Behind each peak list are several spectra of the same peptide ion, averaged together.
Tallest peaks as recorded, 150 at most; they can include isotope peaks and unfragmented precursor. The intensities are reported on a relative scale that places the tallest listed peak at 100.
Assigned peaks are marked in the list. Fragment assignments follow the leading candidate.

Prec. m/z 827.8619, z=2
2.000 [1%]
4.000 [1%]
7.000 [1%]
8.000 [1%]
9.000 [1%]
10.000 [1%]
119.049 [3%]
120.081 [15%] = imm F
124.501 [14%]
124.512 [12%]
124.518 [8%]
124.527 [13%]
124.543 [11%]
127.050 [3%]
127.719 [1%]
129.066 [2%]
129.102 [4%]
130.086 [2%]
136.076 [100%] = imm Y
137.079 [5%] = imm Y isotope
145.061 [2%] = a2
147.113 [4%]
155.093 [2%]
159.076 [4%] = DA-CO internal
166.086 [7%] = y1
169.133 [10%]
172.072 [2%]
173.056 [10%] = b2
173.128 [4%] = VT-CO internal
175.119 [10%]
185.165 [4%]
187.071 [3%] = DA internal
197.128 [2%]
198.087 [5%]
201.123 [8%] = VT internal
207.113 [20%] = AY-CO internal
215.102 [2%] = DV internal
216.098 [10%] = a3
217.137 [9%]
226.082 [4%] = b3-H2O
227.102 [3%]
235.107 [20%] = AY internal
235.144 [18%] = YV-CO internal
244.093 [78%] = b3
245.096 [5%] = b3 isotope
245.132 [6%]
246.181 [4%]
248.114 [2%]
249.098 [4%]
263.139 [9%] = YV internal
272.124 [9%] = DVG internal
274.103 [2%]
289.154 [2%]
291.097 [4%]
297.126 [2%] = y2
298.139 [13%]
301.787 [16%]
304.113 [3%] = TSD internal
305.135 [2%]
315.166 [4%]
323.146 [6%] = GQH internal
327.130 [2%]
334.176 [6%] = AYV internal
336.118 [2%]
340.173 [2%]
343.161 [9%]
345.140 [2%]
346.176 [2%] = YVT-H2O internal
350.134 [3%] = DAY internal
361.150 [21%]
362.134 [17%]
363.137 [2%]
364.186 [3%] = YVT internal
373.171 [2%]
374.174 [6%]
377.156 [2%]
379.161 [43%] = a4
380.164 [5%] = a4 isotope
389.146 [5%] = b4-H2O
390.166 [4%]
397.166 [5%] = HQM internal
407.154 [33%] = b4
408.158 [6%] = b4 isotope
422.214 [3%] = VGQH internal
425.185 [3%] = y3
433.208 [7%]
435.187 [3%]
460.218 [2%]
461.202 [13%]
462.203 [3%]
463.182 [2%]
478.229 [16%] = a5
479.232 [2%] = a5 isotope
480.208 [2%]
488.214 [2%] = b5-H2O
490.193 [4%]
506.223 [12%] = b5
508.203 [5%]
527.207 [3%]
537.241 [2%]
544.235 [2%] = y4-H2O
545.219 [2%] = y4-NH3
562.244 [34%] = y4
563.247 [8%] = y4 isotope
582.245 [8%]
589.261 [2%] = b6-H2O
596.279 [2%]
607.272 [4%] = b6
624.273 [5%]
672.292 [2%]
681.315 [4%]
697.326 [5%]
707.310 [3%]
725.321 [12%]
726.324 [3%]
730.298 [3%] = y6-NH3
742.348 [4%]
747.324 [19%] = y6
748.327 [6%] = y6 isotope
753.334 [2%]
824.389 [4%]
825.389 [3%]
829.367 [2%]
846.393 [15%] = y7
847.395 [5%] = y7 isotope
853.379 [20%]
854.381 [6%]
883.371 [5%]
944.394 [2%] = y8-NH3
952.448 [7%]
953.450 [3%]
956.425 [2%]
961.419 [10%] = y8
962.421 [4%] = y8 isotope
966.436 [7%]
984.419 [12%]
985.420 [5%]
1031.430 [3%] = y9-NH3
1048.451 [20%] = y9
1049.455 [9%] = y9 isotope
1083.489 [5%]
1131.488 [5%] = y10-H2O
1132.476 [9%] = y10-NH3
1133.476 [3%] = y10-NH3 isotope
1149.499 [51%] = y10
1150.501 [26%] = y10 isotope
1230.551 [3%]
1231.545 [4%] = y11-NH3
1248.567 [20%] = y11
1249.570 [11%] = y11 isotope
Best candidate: GDAYVTSDVGQHQMF 0.99
Calculated mass: 1653.7093 Da | Cleavages seen: 12 of 14 | Protein: Acetolactate synthase isozyme 3 large subunit (ilvI, P00893)

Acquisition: The material is from Escherichia coli. Acquired with HCD fragmentation.